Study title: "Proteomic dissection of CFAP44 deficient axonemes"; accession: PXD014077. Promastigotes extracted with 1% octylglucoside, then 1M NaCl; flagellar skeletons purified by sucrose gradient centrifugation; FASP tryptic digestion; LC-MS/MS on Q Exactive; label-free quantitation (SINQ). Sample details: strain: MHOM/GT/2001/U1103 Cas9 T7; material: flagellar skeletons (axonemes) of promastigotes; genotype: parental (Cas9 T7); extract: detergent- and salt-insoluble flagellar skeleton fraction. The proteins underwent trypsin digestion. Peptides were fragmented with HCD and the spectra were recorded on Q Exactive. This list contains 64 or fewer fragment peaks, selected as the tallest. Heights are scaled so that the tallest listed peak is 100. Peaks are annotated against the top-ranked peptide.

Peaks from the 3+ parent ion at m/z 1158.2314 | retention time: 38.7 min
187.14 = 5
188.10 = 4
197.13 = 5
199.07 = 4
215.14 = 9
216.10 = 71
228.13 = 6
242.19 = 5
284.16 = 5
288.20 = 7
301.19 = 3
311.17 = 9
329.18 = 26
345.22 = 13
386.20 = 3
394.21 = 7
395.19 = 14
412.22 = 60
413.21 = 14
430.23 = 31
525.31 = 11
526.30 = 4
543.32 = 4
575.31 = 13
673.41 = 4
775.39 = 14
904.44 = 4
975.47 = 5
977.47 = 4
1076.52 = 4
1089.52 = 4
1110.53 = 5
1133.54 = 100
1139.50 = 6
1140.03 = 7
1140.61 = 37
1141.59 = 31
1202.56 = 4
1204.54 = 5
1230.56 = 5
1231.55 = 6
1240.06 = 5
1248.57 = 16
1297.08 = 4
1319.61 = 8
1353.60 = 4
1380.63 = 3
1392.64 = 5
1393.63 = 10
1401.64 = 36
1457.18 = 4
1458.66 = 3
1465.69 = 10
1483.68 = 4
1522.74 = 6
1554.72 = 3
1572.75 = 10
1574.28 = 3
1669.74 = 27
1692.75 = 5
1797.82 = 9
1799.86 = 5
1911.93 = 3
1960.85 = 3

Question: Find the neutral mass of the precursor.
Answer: With 1.00728 as the proton mass, (m/z − 1.00728) × 3 = 3471.672 Da.

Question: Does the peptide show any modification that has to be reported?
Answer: Yes, it is modified: carbamidomethylation on C17 and deamidation on N21.

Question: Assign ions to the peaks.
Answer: 345.22 = y3 +AVR | 575.31 = y5 +TE | 775.39 = y7 +AE | 904.44 = y8 +E | 975.47 = y9 +A | 1076.52 = y10 +T | 1133.54 = y11 +G | 1248.57 = y12 +N(+0.98) | 1319.61 = y13 +A | 1692.75 = y17 | 1401.64 = y26 2+ | 1465.69 = y27 2+ +K | 1572.75 = y29 2+ +TI | 216.10 = b2 +TN | 329.18 = b3 +I | 430.23 = b4 +T | 543.32 = b5 +I | 1230.56 = y12-H2O | 1231.55 = y12-NH3 | 1392.64 = y26-H2O 2+ | 1457.18 = y27-NH3 2+ | 199.07 = b2-NH3 | 311.17 = b3-H2O | 412.22 = b4-H2O | 525.31 = b5-H2O | 188.10 = a2 | 301.19 = a3 | 187.14 = int(IT-CO) | 197.13 = int(IT-H2O) | 215.14 = int(IT) | 228.13 = int(NI) | 242.19 = int(IK)

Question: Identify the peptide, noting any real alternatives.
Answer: TNITIKPLNAEYRHEAC(+57.02)AAAN(+0.98)GTAEAETEAVR (very strong, 99%)

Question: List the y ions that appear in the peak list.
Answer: y3, y5, y7, y8, y9, y10, y11, y12, y13, y17, y26, y27 and y29.